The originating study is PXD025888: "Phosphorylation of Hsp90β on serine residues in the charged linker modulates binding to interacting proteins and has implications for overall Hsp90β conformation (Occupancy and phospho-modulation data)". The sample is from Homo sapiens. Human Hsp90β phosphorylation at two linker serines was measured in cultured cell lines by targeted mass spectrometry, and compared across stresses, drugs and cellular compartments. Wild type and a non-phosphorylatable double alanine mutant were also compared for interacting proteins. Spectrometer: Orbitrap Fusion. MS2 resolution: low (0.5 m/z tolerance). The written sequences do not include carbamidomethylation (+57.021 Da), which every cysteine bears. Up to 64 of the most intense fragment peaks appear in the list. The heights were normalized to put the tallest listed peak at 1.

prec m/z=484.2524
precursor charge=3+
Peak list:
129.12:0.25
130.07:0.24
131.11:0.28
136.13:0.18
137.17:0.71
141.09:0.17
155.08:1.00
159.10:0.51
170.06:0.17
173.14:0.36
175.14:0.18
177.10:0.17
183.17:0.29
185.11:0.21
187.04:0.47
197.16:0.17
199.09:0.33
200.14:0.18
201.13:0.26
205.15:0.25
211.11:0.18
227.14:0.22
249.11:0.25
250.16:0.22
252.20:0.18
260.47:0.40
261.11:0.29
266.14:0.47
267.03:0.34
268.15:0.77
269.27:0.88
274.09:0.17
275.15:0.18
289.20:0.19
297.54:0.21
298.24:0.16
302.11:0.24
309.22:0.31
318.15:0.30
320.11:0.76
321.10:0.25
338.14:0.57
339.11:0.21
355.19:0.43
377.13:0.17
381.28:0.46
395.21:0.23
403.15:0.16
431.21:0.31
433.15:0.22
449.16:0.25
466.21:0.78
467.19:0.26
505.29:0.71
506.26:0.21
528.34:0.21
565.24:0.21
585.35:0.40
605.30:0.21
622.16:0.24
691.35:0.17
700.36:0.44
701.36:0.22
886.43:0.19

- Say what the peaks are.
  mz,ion
137.17,y1-H2O
155.08,y1
173.14,a2
201.13,b2
268.15,y2
320.11,b3-H2O
338.14,b3
381.28,y3
449.16,b4-NH3
466.21,b4
467.19,b4 iso1
528.34,y4
565.24,b5
585.35,y5
700.36,y6
701.36,y6 iso1
886.43,y8

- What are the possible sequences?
  AEHQVGEDGFLLK(+8)
Confidence in the match: 0.99
Competing matches: none

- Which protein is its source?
  Signal transducer and activator of transcription 5A (STAT5A, P42229), residues 72 to 84 (shared; other genes: 1).

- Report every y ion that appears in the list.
  y1, y2, y3, y4, y5, y6 and y8.

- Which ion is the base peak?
  m/z 155.08 is assigned as y1, that is, the last residue (K), charge 1+.

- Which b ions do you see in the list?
  b2, b3, b4 and b5.